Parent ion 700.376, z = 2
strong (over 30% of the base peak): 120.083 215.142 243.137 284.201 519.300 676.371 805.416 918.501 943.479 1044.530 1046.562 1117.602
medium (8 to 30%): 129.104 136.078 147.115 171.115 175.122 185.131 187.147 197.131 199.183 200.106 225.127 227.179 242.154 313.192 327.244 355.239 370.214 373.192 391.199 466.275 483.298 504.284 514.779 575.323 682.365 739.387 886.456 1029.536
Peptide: no confident match
Neutral mass: 1398.737 Da

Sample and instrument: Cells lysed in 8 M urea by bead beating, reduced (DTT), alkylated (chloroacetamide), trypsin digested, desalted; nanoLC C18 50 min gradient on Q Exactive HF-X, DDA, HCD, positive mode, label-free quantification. Experimental condition: material: bacterial cells; medium: meat simulation medium; time: exponential growth phase. The digestion used trypsin. Fragmentation by HCD; spectra measured on Q Exactive HF-X.